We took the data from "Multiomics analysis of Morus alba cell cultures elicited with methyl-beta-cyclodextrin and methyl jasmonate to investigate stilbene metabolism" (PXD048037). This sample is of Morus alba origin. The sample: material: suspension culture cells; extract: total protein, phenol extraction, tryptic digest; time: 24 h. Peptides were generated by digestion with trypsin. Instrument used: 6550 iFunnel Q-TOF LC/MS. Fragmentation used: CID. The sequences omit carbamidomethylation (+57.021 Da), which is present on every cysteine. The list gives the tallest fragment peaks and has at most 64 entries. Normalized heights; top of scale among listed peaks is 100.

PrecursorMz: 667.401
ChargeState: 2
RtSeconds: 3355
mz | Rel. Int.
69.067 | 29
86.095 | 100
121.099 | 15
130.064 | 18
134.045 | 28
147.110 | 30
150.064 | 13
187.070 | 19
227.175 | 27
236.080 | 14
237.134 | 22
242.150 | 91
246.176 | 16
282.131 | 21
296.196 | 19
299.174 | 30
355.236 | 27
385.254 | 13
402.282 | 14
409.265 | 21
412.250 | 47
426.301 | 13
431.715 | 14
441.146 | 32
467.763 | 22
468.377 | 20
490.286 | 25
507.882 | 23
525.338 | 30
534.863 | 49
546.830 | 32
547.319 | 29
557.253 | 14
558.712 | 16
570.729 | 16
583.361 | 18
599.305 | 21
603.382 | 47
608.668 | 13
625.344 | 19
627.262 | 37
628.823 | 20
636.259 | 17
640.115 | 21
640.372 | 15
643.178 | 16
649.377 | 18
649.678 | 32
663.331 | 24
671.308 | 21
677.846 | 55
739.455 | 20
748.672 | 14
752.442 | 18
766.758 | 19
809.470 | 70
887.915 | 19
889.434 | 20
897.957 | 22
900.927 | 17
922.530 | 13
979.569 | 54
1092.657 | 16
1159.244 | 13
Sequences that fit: {"GAILGLGGVGHVGVK": "highly likely"}
Modifications: none
Elemental formula: C60H104N18O16
Monoisotopic mass: 1332.7878 Da
Explained intensity: 34%
Backbone bonds with an ion: 6 of 14
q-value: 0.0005
Protein: Cinnamyl alcohol dehydrogenase (CAD1, A0A679C7U4)
Protein positions: 184-198
Precursor neutral mass: 1332.787 Da
Stretches of unproven order: G1-A2, G8-K15
What each peak is: imm(L/I) (86.10), b3 (242.15), b4 (355.24), b5 (412.25), y11^2 (490.29), b6 (525.34), y12^2 (546.83), y13^2 (603.38), y8 (752.44), y9 (809.47), y10 (922.53), y11 (979.57), y12 (1092.66)